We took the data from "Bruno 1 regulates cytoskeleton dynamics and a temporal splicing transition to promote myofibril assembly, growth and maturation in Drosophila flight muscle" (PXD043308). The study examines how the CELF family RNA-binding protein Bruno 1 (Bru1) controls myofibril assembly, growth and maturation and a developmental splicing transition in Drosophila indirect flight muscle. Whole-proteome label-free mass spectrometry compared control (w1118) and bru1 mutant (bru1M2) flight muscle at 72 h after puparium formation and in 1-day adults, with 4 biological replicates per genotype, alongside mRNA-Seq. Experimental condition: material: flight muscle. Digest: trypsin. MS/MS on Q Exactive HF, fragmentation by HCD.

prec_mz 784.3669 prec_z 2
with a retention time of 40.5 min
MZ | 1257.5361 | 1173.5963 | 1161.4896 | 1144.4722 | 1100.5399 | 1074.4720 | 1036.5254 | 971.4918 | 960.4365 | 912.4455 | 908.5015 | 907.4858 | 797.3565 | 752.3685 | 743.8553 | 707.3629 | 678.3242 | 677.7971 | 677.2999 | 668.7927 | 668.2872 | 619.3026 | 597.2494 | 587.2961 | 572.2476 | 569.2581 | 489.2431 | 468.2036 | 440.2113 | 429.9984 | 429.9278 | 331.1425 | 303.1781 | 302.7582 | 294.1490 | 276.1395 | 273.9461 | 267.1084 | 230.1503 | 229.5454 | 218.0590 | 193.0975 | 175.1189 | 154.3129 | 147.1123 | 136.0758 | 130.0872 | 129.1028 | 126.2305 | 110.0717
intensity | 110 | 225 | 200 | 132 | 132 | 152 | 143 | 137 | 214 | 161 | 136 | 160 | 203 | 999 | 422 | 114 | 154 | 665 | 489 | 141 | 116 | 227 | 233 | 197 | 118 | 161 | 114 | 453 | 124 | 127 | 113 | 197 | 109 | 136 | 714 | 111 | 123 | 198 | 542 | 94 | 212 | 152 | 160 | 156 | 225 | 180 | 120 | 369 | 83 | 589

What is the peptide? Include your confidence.
C[Carbamidomethyl]GIHETVYNSIM[Oxidation]K (prob. 0.99)

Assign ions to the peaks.
110.0717,imm. H
129.1028,y1-H2O
130.0872,y1-NH3
136.0758,imm. Y
147.1123,y1
218.0590,b2
230.1503,y2-CH4SO
276.1395,y2-H2O
294.1490,y2
331.1425,b3
440.2113,a4
468.2036,b4
572.2476,b10-H2O++
587.2961,y10-CH4SO++
597.2494,b5
619.3026,y10++
752.3685,parent-CH4SO++
797.3565,b7
907.4858,y8-CH4SO
960.4365,b8
971.4918,y8
1074.4720,b9
1100.5399,y9
1144.4722,b10-NH3
1161.4896,b10
1173.5963,y10-CH4SO
1257.5361,b11-NH3

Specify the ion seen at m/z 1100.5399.
m/z 1100.5399 is assigned as y9, that is, the last 9 residues (ETVYNSIMK), charge 1+.